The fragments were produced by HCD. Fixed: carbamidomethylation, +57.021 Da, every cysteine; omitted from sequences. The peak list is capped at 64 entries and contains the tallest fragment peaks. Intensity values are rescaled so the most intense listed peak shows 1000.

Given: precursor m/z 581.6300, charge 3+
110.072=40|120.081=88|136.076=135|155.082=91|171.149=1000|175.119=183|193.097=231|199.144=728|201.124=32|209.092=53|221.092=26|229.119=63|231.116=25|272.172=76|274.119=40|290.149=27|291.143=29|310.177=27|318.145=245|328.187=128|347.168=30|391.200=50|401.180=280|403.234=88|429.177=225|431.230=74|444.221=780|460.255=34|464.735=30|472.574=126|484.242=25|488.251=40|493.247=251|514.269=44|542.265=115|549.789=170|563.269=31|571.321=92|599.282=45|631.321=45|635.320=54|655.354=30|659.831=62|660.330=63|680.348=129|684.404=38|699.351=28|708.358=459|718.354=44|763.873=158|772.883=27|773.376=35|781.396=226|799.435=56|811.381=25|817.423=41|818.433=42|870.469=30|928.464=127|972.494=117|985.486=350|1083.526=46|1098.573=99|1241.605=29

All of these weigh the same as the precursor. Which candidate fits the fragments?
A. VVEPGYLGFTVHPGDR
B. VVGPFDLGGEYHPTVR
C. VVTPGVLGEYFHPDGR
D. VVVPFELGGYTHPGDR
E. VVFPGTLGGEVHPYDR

A, peptide VVEPGYLGFTVHPGDR. Matched b and y ions stand at 20 for A, 3 for B, 6 for C, 7 for D and 5 for E.

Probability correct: 0.90
Fragment matches:
| m/z | ion |
|---|---|
| 110.072 | immonium H |
| 120.081 | immonium F |
| 136.076 | immonium Y |
| 155.082 | int PG |
| 171.149 | a2 |
| 175.119 | y1 |
| 193.097 | int GY-CO |
| 199.144 | b2 |
| 201.124 | int TV |
| 221.092 | int GY |
| 229.119 | int VE |
| 290.149 | y2 |
| 291.143 | y5++ |
| 310.177 | b3-H2O |
| 318.145 | int PGY |
| 328.187 | b3 |
| 347.168 | y3 |
| 391.200 | y7++ |
| 431.230 | int PGYL |
| 444.221 | y4 |
| 464.735 | y8++ |
| 472.574 | y13+++ |
| 484.242 | y9-H2O++ |
| 488.251 | int PGYLG |
| 493.247 | y9++ |
| 549.789 | y10++ |
| 563.269 | y5-H2O |
| 631.321 | y11++ |
| 635.320 | int PGYLGF |
| 659.831 | y12++ |
| 660.330 | y12++ iso1 |
| 680.348 | y6 |
| 699.351 | y13-H2O++ |
| 708.358 | y13++ |
| 763.873 | y14-H2O++ |
| 772.883 | y14++ |
| 781.396 | y7 |
| 928.464 | y8 |
| 985.486 | y9 |
| 1098.573 | y10 |